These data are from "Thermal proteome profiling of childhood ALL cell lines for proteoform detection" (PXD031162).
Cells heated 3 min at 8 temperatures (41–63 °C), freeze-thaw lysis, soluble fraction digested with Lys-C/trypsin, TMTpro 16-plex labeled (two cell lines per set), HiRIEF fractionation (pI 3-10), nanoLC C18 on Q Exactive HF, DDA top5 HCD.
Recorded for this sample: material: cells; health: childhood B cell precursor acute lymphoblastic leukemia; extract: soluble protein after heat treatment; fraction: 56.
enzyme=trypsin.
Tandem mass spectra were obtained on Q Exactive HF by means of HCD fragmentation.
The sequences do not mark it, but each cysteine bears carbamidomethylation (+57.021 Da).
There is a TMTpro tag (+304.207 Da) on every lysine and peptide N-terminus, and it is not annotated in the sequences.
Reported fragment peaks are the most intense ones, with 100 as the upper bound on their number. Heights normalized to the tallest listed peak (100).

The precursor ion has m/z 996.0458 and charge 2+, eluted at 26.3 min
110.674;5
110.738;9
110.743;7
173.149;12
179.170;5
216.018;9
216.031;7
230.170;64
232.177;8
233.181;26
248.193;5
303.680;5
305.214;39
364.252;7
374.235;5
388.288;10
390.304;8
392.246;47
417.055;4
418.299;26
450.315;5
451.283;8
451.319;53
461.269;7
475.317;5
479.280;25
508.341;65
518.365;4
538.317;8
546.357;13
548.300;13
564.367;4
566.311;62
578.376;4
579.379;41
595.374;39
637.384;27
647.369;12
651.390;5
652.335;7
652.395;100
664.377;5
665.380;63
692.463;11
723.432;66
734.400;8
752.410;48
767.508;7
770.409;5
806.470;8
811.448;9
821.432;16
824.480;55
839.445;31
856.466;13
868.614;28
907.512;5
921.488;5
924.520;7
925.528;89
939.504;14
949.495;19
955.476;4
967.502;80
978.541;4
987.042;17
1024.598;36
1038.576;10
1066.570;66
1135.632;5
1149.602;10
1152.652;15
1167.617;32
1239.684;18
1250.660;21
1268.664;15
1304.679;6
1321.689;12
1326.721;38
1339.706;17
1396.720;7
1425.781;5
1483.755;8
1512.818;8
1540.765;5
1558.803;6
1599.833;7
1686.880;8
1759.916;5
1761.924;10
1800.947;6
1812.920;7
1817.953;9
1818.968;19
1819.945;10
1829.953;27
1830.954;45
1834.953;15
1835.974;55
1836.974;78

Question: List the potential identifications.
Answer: SSSVSSQVTTAGSGK
Posterior probability: 99%
Other contenders: nothing close

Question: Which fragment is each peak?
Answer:
- 305.214: whole tag
- 364.252: a1
- 392.246: b1
- 451.283: a2
- 451.319: y1
- 461.269: b2-H2O
- 479.280: b2
- 508.341: y2
- 538.317: a3
- 548.300: b3-H2O
- 566.311: b3
- 595.374: y3
- 637.384: a4
- 647.369: b4-H2O
- 652.395: y4
- 665.380: b4
- 723.432: y5
- 734.400: b5-H2O
- 752.410: b5
- 806.470: y6-H2O
- 811.448: a6
- 821.432: b6-H2O
- 824.480: y6
- 839.445: b6
- 907.512: y7-H2O
- 925.528: y7
- 939.504: a7
- 949.495: b7-H2O
- 967.502: b7
- 987.042: precursor-H2O^2
- 1024.598: y8
- 1038.576: a8
- 1066.570: b8
- 1135.632: y9-NH3
- 1149.602: b9-H2O
- 1152.652: y9
- 1167.617: b9
- 1239.684: y10
- 1250.660: b10-H2O
- 1268.664: b10
- 1321.689: b11-H2O
- 1326.721: y11
- 1339.706: b11
- 1396.720: b12
- 1425.781: y12
- 1483.755: b13
- 1512.818: y13
- 1540.765: b14

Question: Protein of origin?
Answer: CDKN2A-interacting protein (CDKN2AIP, Q9NXV6), residues 215 to 229.

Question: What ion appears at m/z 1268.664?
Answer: m/z 1268.664 is b10: the first 10 residues (SSSVSSQVTT), charge 1+.